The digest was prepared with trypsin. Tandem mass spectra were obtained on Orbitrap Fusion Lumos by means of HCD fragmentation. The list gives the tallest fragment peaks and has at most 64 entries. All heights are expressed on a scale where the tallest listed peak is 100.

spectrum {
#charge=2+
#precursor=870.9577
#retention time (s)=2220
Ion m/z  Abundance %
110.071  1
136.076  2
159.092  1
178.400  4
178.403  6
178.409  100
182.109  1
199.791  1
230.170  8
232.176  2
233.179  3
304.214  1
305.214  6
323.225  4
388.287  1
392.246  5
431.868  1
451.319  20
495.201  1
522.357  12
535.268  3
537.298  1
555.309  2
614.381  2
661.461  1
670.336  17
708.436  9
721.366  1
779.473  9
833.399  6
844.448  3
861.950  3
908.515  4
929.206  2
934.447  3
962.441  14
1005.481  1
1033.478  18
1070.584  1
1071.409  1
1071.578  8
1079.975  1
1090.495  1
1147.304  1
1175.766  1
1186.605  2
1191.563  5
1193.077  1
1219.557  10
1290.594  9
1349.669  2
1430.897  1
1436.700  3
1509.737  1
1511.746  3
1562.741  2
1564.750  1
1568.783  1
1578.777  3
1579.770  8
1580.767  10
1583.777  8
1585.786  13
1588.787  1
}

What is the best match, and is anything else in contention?
(tmtpro)-SYDYEAWAK(tmtpro)
Confidence: 99%

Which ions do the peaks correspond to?
mz,ion
136.076,immonium Y
159.092,immonium W
305.214,tag ion
392.246,b1
451.319,y1
522.357,y2
537.298,b2-18
555.309,b2
670.336,b3
708.436,y3
779.473,y4
833.399,b4
861.950,precursor-18^2+
908.515,y5
934.447,a5
962.441,b5
1005.481,a6
1033.478,b6
1071.578,y6
1186.605,y7
1191.563,a7
1219.557,b7
1290.594,b8
1349.669,y8

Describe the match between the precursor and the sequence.
m/z (calc) = 870.9581; error = -0.4 ppm.

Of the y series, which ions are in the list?
y1, y2, y3, y4, y5, y6, y7 and y8.

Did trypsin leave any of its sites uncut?
The peptide contains none.

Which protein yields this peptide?
RNA polymerase II-associated protein 3 (RPAP3, Q9H6T3), residues 87 to 95.